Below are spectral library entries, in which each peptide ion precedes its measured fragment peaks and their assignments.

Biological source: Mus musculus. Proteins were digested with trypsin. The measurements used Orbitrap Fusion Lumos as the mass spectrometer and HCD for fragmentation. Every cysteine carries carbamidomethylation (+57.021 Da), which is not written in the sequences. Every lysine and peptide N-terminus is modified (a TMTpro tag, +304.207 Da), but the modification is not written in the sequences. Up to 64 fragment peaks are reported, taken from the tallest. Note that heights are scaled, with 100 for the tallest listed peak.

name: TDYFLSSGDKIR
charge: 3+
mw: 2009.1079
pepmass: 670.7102
ions:
  - mz: 110.0714
    intensity: 9.19
  - mz: 120.0809
    intensity: 14.65
    ion: "immonium F"
  - mz: 136.0757
    intensity: 6.78
    ion: "immonium Y"
  - mz: 175.1190
    intensity: 26.15
    ion: "y1"
  - mz: 178.2639
    intensity: 18.54
  - mz: 226.1189
    intensity: 10.03
  - mz: 230.1704
    intensity: 27.59
  - mz: 232.1765
    intensity: 7.10
  - mz: 305.2147
    intensity: 17.64
    ion: "whole tag"
  - mz: 323.2250
    intensity: 7.84
  - mz: 360.7565
    intensity: 22.11
    ion: "y3(2+)"
  - mz: 388.2877
    intensity: 10.23
  - mz: 418.2985
    intensity: 8.07
  - mz: 440.2832
    intensity: 6.31
  - mz: 451.3205
    intensity: 32.09
  - mz: 508.3417
    intensity: 11.43
  - mz: 521.2896
    intensity: 31.51
    ion: "b2"
  - mz: 526.7898
    intensity: 8.67
  - mz: 543.3527
    intensity: 6.67
  - mz: 550.3882
    intensity: 6.03
  - mz: 561.3726
    intensity: 6.71
  - mz: 565.8649
    intensity: 17.17
  - mz: 579.3778
    intensity: 7.97
  - mz: 608.3701
    intensity: 5.99
  - mz: 665.0425
    intensity: 8.95
  - mz: 679.3779
    intensity: 9.83
  - mz: 684.3528
    intensity: 24.57
    ion: "b3"
  - mz: 697.4599
    intensity: 7.43
  - mz: 720.5054
    intensity: 9.75
    ion: "y3"
  - mz: 745.4216
    intensity: 12.74
    ion: "y10(2+)"
  - mz: 745.9229
    intensity: 22.61
    ion: "y10(2+)+i"
  - mz: 763.4645
    intensity: 6.26
  - mz: 778.4456
    intensity: 7.63
  - mz: 803.4295
    intensity: 8.40
    ion: "a4"
  - mz: 831.4215
    intensity: 24.31
    ion: "b4"
  - mz: 853.9592
    intensity: 5.89
  - mz: 890.9801
    intensity: 5.97
  - mz: 891.4737
    intensity: 8.62
  - mz: 916.9882
    intensity: 9.42
  - mz: 917.4896
    intensity: 14.63
  - mz: 918.9947
    intensity: 18.69
  - mz: 925.4949
    intensity: 30.54
  - mz: 925.9963
    intensity: 92.25
  - mz: 927.0007
    intensity: 100.00
  - mz: 940.4897
    intensity: 8.99
  - mz: 940.9962
    intensity: 12.36
  - mz: 944.5011
    intensity: 7.02
    ion: "b5"
  - mz: 979.5870
    intensity: 8.37
    ion: "y6"
  - mz: 1066.6189
    intensity: 23.03
    ion: "y7"
  - mz: 1179.6989
    intensity: 11.76
    ion: "y8"
  - mz: 1180.7113
    intensity: 12.11
    ion: "y8+i"
  - mz: 1185.7513
    intensity: 6.40
  - mz: 1186.7446
    intensity: 6.85
  - mz: 1290.6167
    intensity: 5.90
    ion: "b9"
  - mz: 1291.6193
    intensity: 6.86
    ion: "b9+i"
  - mz: 1326.7716
    intensity: 6.83
    ion: "y9"
  - mz: 1327.7849
    intensity: 7.71
    ion: "y9+i"
  - mz: 1332.7089
    intensity: 6.64
  - mz: 1677.8516
    intensity: 6.47
  - mz: 1689.8473
    intensity: 12.06
  - mz: 1690.8496
    intensity: 21.46
  - mz: 1693.8657
    intensity: 10.87
  - mz: 1694.8699
    intensity: 16.20
  - mz: 1695.8606
    intensity: 19.37
Assignment confidence: very strong, 99%